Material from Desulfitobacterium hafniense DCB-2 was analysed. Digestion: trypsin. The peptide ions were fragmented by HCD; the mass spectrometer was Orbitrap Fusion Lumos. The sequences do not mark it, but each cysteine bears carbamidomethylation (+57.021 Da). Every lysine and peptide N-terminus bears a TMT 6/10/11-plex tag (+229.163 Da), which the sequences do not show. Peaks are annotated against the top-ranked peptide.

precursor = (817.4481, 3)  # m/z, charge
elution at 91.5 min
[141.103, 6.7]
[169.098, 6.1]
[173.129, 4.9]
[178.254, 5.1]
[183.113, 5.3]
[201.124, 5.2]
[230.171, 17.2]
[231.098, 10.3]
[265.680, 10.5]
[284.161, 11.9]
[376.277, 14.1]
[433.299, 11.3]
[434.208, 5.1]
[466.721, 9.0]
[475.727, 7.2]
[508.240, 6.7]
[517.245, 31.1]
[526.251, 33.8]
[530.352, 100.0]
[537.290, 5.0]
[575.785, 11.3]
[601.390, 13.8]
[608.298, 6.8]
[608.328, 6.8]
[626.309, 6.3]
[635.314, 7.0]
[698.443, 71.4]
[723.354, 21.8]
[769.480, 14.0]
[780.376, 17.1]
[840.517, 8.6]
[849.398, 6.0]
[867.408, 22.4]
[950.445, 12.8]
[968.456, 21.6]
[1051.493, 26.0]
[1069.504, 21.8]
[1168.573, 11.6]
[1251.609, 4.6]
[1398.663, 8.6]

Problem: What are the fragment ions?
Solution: 376.277: y_1, 433.299: y_2, 530.352: y_3, 265.680: y_3(2+), 601.390: y_4, 698.443: y_5, 769.480: y_6, 840.517: y_7, 537.290: b_3, 608.328: b_4, 723.354: b_5, 780.376: b_6, 867.408: b_7, 968.456: b_8, 1069.504: b_9, 1168.573: b_10, 1398.663: b_12, 849.398: b_7-H2O, 950.445: b_8-H2O, 1051.493: b_9-H2O, 1251.609: b_11-H2O, 141.103: internal AP-CO, 169.098: internal AP, 173.129: internal TV-CO, 183.113: internal TV-H2O, 201.124: internal TV, 231.098: internal TE, 230.171: whole tag

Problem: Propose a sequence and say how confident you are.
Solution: {"YGSADGSTTVTEVLAAPAPGK": "99%"}

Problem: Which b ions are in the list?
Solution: b3, b4, b5, b6, b7, b8, b9, b10 and b12.

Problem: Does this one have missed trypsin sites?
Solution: No, none.

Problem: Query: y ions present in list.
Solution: y1, y2, y3, y4, y5, y6 and y7.